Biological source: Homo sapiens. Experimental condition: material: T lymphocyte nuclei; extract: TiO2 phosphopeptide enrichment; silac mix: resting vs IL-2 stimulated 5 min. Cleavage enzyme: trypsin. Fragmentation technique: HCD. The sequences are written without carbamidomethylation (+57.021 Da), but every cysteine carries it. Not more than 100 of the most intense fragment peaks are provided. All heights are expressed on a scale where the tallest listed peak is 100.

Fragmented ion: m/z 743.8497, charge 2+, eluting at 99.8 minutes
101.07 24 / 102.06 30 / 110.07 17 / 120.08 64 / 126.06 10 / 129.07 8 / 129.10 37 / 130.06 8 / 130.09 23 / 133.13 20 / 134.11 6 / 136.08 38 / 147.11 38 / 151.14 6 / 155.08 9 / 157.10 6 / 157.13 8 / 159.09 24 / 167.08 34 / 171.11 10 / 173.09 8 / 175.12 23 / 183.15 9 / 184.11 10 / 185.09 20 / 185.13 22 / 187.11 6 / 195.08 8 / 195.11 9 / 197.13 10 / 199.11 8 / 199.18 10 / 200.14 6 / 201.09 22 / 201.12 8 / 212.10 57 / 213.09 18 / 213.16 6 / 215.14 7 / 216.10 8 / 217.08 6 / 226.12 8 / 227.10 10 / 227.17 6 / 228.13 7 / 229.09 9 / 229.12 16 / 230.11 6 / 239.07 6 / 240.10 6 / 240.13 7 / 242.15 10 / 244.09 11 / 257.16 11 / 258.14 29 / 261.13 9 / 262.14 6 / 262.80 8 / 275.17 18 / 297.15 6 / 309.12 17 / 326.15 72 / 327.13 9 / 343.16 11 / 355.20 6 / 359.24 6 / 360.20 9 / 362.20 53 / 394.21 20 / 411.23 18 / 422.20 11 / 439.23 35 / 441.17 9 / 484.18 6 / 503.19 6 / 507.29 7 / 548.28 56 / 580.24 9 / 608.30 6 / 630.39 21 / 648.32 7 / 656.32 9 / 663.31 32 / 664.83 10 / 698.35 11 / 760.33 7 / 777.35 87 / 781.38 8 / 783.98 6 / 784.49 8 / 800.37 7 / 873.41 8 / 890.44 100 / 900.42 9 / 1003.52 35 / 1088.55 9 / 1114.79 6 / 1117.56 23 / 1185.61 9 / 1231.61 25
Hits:
1. (+43.01)-DPNNLLNDWSQK, 0.99
Mods: carbamylation on the N-terminus | Matched intensity: 47% | Cleavages seen: 11 of 11 | Source protein: 26S proteasome non-ATPase regulatory subunit 12 (PSMD12, O00232) | Protein positions: 420-431
Fragment matches: 101.07 [immonium Q], 129.10 [y1-H2O], 130.09 [y1-NH3], 147.11 [y1], 159.09 [immonium W], 257.16 [y2-H2O], 258.14 [y2-NH3], 275.17 [y2], 326.15 [internal PNN], 343.16 [internal LND], 362.20 [y3], 439.23 [internal PNNL], 484.18 [b4], 503.19 [internal NDWS], 548.28 [y4], 580.24 [b5-NH3], 656.32 [y11-NH3²⁺], 663.31 [y5], 664.83 [y11²⁺], 760.33 [y6-NH3], 777.35 [y6], 873.41 [y7-NH3], 890.44 [y7], 1003.52 [y8], 1117.56 [y9], 1231.61 [y10]